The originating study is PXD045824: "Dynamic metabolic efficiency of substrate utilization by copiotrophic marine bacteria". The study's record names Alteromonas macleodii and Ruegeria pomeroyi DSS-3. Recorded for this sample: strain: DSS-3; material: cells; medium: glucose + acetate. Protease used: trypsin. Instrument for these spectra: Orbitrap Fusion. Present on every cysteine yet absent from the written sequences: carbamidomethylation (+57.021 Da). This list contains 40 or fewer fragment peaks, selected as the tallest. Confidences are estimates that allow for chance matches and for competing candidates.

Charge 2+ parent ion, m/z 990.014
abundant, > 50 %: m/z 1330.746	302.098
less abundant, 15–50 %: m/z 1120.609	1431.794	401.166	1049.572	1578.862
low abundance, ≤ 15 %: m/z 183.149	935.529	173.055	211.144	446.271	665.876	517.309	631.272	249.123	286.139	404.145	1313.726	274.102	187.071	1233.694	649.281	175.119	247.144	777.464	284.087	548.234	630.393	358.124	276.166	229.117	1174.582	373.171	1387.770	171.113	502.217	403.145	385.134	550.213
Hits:
#1 DGEVFTPIANGTFLAGITR, probability 99%
Modifications: none
Elemental formula: C89H139N23O28
Calculated monoisotopic mass: 1978.0160 Da
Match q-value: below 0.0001
Precursor neutral mass: 1978.013 Da
Order taken from the database: D1-G2, G11-T12, G16-I17
Assignments: 171.113 is GI internal | 173.055 is b2 | 175.119 is y1 | 183.149 is PI-CO internal | 187.071 is GE internal | 211.144 is PI internal | 229.117 is EV internal | 247.144 is VF internal | 249.123 is FT internal | 274.102 is a3 | 276.166 is y2 | 284.087 is b3-H2O | 286.139 is GEV internal | 302.098 is b3 | 373.171 is a4 | 401.166 is b4 | 446.271 is y4 | 517.309 is y5 | 548.234 is b5 | 630.393 is y6 | 631.272 is b6-H2O | 649.281 is b6 | 665.876 is y13(2+) | 777.464 is y7 | 935.529 is y9 | 1049.572 is y10 | 1120.609 is y11 | 1233.694 is y12 | 1313.726 is y13-NH3 | 1330.746 is y13 | 1431.794 is y14 | 1578.862 is y15